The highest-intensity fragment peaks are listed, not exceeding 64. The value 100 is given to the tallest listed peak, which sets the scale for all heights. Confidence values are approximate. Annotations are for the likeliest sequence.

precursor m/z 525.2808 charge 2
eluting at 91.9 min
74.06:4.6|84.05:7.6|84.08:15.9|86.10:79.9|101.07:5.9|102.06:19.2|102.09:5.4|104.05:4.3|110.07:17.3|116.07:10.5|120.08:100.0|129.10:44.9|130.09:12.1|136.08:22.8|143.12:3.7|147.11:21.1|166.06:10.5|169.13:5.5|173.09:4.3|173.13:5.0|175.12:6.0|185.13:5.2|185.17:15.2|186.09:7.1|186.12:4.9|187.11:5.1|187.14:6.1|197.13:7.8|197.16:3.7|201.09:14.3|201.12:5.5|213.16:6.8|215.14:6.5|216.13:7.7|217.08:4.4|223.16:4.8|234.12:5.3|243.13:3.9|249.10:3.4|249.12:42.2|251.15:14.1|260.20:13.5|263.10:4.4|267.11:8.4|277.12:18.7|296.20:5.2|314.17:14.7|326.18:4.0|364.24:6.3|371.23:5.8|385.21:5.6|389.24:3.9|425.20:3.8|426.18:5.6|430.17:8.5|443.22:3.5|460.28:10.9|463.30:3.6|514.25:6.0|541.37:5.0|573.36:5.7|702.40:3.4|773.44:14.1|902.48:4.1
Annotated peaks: y1 +K = 147.11; y2 +L = 260.20; y3 +E = 389.24; y4 +A = 460.28; y5 +I = 573.36; y6 +E = 702.40; y7 +A = 773.44; y8 +E = 902.48; b2 +FE = 277.12; y1-18 = 129.10; y1-17 = 130.09; y3-18 = 371.23; a2 = 249.12; internal EA-28 = 173.09; internal IA = 185.13; internal EA = 201.09; internal EI-28 = 215.14; internal EI = 243.13; internal AEI = 314.17; internal AEIA = 385.21; E-18 immonium = 84.05; K-17 immonium = 84.08; L/I immonium = 86.10; E immonium = 102.06; F immonium = 120.08
Call: FEAEIAELK
How sure: 99%
Elemental formula: C48H76N10O16
Calculated monoisotopic mass: 1048.5441 Da
Precursor mass error: +2.8 ppm
Share of listed intensity explained: 64%
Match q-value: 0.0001
Source protein: DUF4476 domain-containing protein (CELE_R148.3, Q8ITY8)
Protein positions: 789-797
Organism: Caenorhabditis elegans

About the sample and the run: Organisms in this study: Caenorhabditis elegans and Homo sapiens. The proteins were cleaved with trypsin. Which instrument and fragmentation? Q Exactive HF and HCD.